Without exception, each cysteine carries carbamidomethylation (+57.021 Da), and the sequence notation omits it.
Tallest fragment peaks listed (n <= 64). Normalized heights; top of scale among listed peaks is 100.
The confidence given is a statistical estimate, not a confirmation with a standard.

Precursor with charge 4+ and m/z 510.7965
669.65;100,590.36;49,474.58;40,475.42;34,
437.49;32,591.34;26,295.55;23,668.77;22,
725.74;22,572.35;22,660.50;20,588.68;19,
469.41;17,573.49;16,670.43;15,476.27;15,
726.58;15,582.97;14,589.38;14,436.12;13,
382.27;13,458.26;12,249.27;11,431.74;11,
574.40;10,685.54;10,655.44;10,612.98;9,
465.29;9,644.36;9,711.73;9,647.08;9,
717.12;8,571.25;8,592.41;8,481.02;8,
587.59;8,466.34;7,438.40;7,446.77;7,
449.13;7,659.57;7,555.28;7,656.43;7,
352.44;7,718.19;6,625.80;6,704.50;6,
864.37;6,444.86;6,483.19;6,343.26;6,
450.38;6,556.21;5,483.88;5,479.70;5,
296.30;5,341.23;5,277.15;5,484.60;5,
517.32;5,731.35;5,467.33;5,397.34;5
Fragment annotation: 249.27 = a2+, 277.15 = b2+, 465.29 = y8++, 483.19 = b4-H2O+, 572.35 = y5-H2O+, 590.36 = y5+, 612.98 = b10++, 660.50 = b11-H2O++, 669.65 = b11++, 685.54 = y6-H2O+, 717.12 = b12-H2O++ or b6+, 864.37 = b7+
Ranked matches: {"YLSHSEFK[Label:2H(4)]DLILPTIQK[Label:2H(4)]": "99%"}
Modifications: a SILAC label on K8 and a SILAC label on K17
Molecular formula: C95H142[2H]8N22O27
Theoretical neutral mass: 2039.1543 Da
Precursor mass error: +1.3 ppm
Cleavages seen: 6 of 16
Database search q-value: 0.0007
Protein's organism: Homo sapiens
Precursor neutral mass: 2039.157 Da
Residues the ladder does not order: Y1-L2, S3-F7, K8-D9, P13-K17

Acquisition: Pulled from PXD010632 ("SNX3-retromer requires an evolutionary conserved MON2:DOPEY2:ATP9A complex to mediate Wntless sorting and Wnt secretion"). The origin of the sample is Homo sapiens. The study identifies interaction partners of the retromer-associated sorting nexin SNX3 in human cells to understand how SNX3-retromer sorts the Wnt chaperone Wntless. GFP, GFP-SNX3 and GFP-SNX12 expressing RPE-1 cells were SILAC-labelled, immunoisolated with GFP traps, pooled and analysed together in one multiplexed LC-MS/MS dataset. Proteins were digested with trypsin. These are CID spectra acquired on LTQ Orbitrap Velos. Expect fragment mass errors of up to 0.5 m/z.